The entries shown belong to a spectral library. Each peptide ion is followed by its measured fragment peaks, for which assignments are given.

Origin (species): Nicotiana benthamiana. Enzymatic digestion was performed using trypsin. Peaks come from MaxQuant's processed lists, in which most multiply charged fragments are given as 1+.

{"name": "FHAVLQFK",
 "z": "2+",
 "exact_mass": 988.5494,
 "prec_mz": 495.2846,
 "Mz": [101.071, 102.055, 110.071, 120.081, 128.107, 129.102, 130.086, 136.076, 141.102, 143.118, 147.113, 157.133, 159.113, 166.061, 171.113, 173.128, 175.119, 183.149, 185.165, 187.107, 197.165, 199.108, 201.123, 213.159, 226.118, 229.118, 233.092, 242.150, 251.102, 257.139, 268.108, 272.172, 279.098, 285.134, 294.181, 295.165, 339.202, 355.664, 356.171, 452.286, 468.266, 486.241, 517.297, 569.315, 575.359, 605.365, 634.391, 662.386, 705.427, 707.344, 711.475, 766.346, 777.413, 803.466, 819.318, 842.487, 875.475, 881.535, 890.494, 951.463, 968.489, 989.498, 1028.601, 1194.691],
 "ab": [4, 4, 11, 20, 3, 17, 7, 35, 3, 16, 15, 3, 26, 4, 11, 11, 10, 3, 16, 7, 5, 9, 16, 4, 6, 4, 3, 3, 5, 6, 4, 4, 3, 16, 4, 17, 3, 3, 4, 3, 3, 3, 3, 6, 3, 22, 3, 3, 18, 6, 19, 5, 19, 35, 3, 19, 5, 4, 5, 14, 21, 100, 3, 6],
 "ann": ["Q immonium", "", "H immonium", "F immonium", "", "y1-H2O+", "y1-NH3+", "", "", "", "y1+", "", "", "", "", "", "", "", "", "", "", "", "", "", "", "", "", "", "", "a2+", "", "", "", "b2+", "y2+", "", "", "", "b3+", "", "", "", "", "", "", "", "y5+", "", "y6+", "", "", "", "", "", "", "y7+", "", "", "", "", "", "", "", ""]}
P(correct): 90%

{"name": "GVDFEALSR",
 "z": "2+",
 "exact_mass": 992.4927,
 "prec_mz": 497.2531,
 "Mz": [101.071, 102.055, 110.071, 120.081, 126.055, 127.086, 128.107, 129.102, 130.086, 133.043, 136.076, 143.118, 147.113, 155.082, 157.097, 159.091, 171.113, 173.128, 175.087, 175.119, 176.107, 183.149, 185.165, 187.144, 197.128, 199.181, 201.123, 213.160, 215.139, 217.082, 221.129, 225.124, 235.107, 247.144, 251.102, 272.124, 293.189, 322.188, 369.225, 440.281, 446.272, 465.761, 483.268, 488.246, 516.781, 528.294, 575.315, 585.372, 600.810, 609.302, 667.392, 672.253, 682.425, 701.397, 715.437, 722.382, 744.394, 779.477, 780.377, 837.409, 845.443, 856.432, 879.429, 935.507],
 "ab": [9, 13, 27, 88, 6, 11, 8, 97, 9, 8, 42, 25, 24, 6, 18, 8, 12, 9, 6, 33, 8, 6, 18, 17, 15, 7, 21, 8, 19, 7, 9, 6, 10, 8, 10, 10, 6, 6, 6, 7, 25, 6, 8, 7, 9, 6, 29, 12, 8, 8, 13, 5, 52, 8, 6, 24, 10, 100, 8, 72, 8, 12, 5, 7],
 "ann": ["", "E immonium", "", "F immonium", "", "", "", "a2+", "", "", "", "", "", "", "b2+", "", "", "", "", "y1+", "", "", "", "", "", "", "", "", "", "", "", "", "", "", "", "b3+", "", "", "", "", "y4+", "", "", "p-H2O++", "", "", "y5+", "", "", "", "", "", "", "", "", "y6+", "", "", "", "y7+", "", "", "", ""]}
P(correct): 99%

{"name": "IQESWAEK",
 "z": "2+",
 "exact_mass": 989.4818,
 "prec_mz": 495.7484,
 "Mz": [101.071, 102.055, 129.102, 130.086, 131.118, 136.076, 143.118, 147.113, 157.108, 159.091, 171.076, 173.128, 175.119, 187.144, 201.123, 215.139, 217.082, 218.150, 225.123, 226.117, 242.150, 244.129, 258.109, 258.145, 262.140, 276.155, 312.155, 347.192, 417.224, 458.261, 459.264, 465.763, 502.314, 503.317, 530.308, 531.311, 533.272, 585.228, 588.277, 620.303, 627.283, 629.368, 665.328, 675.307, 699.437, 700.440, 727.432, 728.434, 731.333, 749.346, 775.418, 776.356, 790.348, 821.421, 833.468, 842.458, 843.461, 859.393, 860.379, 861.476, 877.404, 890.442, 971.556, 989.568],
 "ab": [3, 2, 14, 9, 10, 4, 4, 19, 3, 3, 2, 2, 3, 29, 3, 6, 2, 2, 5, 2, 9, 2, 2, 3, 21, 4, 6, 7, 4, 3, 6, 2, 2, 6, 7, 22, 3, 2, 3, 10, 3, 2, 3, 5, 5, 11, 6, 14, 6, 37, 2, 33, 4, 2, 2, 5, 20, 13, 19, 3, 21, 2, 6, 100],
 "ann": ["Q immonium", "E immonium", "y1-H2O+", "y1-NH3+", "", "", "", "y1+", "", "W immonium", "", "", "", "", "", "", "", "", "b2-NH3+", "", "b2+", "", "", "y2-H2O+", "", "y2+", "", "y3+", "", "", "", "", "", "", "", "", "y4+", "", "", "y5+", "", "", "", "", "", "", "", "", "y6-H2O+", "y6+", "", "", "", "", "", "", "", "y7-H2O+", "y7-NH3+", "", "y7+", "", "", ""]}
P(correct): 99%

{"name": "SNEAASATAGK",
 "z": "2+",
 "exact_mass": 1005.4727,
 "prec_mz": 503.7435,
 "Mz": [102.055, 128.107, 129.102, 130.086, 131.081, 136.076, 147.065, 147.113, 149.045, 155.081, 158.092, 159.076, 167.055, 173.092, 173.128, 175.119, 183.076, 201.087, 201.123, 204.134, 221.084, 226.119, 239.095, 243.133, 244.165, 246.181, 258.143, 260.197, 261.126, 262.152, 275.172, 276.168, 281.050, 299.061, 303.164, 330.165, 341.016, 344.976, 359.028, 376.219, 384.189, 391.194, 401.199, 415.035, 440.286, 447.257, 471.257, 485.278, 486.267, 495.222, 513.227, 534.288, 575.313, 605.325, 662.345, 674.344, 676.362, 749.376, 764.390, 787.393, 805.376, 805.401, 821.384, 893.428],
 "ab": [4, 5, 12, 3, 3, 3, 2, 8, 23, 6, 4, 3, 11, 12, 100, 11, 7, 7, 33, 7, 4, 3, 3, 2, 18, 2, 6, 4, 2, 5, 6, 10, 23, 56, 2, 7, 3, 12, 11, 8, 3, 4, 4, 30, 6, 5, 6, 2, 8, 3, 2, 15, 7, 19, 11, 2, 27, 6, 3, 10, 4, 88, 5, 10],
 "ann": ["E immonium", "", "y1-H2O+", "y1-NH3+", "", "", "", "y1+", "", "", "", "", "", "", "", "", "", "", "", "y2+", "", "", "", "", "", "", "y3-NH3+", "", "", "", "y3+", "", "", "", "y7++", "", "", "", "", "y4+", "", "", "", "", "", "y5+", "", "", "", "", "", "y6+", "", "y7+", "", "", "y8+", "", "", "y9-H2O+", "", "y9+", "", ""]}
P(correct): 99%

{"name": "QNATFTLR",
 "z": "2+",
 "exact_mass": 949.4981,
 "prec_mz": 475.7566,
 "Mz": [101.071, 102.055, 120.081, 128.082, 129.066, 129.102, 136.076, 145.097, 147.113, 157.134, 169.134, 173.092, 175.119, 180.102, 181.061, 197.103, 197.128, 198.087, 209.056, 215.138, 221.129, 225.098, 226.082, 243.109, 252.098, 261.127, 269.125, 288.203, 296.134, 297.120, 310.181, 314.147, 345.701, 349.183, 353.144, 363.130, 375.171, 380.156, 381.139, 389.250, 398.166, 462.267, 518.310, 523.264, 536.319, 575.353, 595.321, 631.311, 635.343, 637.366, 643.388, 689.393, 707.382, 708.403, 772.429, 778.378, 822.449, 836.425, 836.432, 885.517, 888.468, 898.445, 915.466, 932.494],
 "ab": [10, 3, 12, 3, 3, 5, 5, 12, 5, 2, 2, 7, 20, 13, 6, 6, 10, 8, 3, 11, 3, 9, 17, 7, 7, 7, 4, 9, 4, 9, 3, 3, 3, 4, 9, 4, 3, 10, 4, 34, 7, 13, 3, 3, 54, 4, 3, 3, 4, 44, 3, 35, 5, 49, 5, 10, 15, 5, 3, 6, 3, 6, 19, 100],
 "ann": ["a1+", "", "F immonium", "", "", "", "", "int(AT-CO)", "", "", "", "int(AT)", "y1+", "", "", "", "int(TL-H2O)", "", "", "int(TL)", "", "b2-H2O+", "b2-NH3+", "b2+", "", "", "", "y2+", "b3-H2O+", "b3-NH3+", "y5-H2O++", "b3+", "y6-H2O++", "", "", "", "", "", "", "y3+", "b4-NH3+", "", "y4-H2O+", "", "y4+", "", "", "", "", "y5+", "", "", "", "y6+", "", "", "y7+", "", "", "", "", "", "", ""]}
P(correct): 99%